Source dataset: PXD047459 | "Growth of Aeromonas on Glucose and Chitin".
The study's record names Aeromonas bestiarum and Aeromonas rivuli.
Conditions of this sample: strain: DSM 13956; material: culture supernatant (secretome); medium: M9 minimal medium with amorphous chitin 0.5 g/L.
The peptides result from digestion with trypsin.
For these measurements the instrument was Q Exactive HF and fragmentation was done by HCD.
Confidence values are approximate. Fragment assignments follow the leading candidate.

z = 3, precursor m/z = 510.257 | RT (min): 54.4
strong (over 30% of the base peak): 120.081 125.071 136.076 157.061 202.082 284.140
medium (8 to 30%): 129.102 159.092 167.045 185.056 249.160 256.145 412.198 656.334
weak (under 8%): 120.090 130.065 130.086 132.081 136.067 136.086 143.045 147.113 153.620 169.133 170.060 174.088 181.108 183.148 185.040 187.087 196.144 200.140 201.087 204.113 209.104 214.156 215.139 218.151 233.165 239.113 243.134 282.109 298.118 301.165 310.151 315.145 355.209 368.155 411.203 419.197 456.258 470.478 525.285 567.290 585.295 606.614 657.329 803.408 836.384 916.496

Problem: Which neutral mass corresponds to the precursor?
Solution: From (m/z − 1.00728) × 3 we get 1527.749 Da.

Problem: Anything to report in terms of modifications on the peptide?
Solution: No, nothing to report.

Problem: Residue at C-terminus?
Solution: Lysine (K).

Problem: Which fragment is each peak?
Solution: 120.081 is imm F, 129.102 is y1-H2O, 130.086 is y1-NH3, 147.113 is y1, 159.092 is imm W, 174.088 is a2, 181.108 is internal HA-CO, 185.056 is b2-NH3, 200.140 is y2-H2O, 201.087 is internal AE, 202.082 is b2, 209.104 is internal HA, 218.151 is y2, 239.113 is internal TH, 256.145 is internal PW-CO, 282.109 is b3-NH3, 284.140 is internal PW, 310.151 is internal THA, 315.145 is internal WQ, 355.209 is y3, 368.155 is internal ETH, 412.198 is internal PWQ, 456.258 is y4, 525.285 is internal PWQL, 567.290 is y5-H2O, 585.295 is y5, 656.334 is y6, 803.408 is y7, 916.496 is y8

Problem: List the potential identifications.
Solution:
  SNPWQLFAETHAK: confident, 99%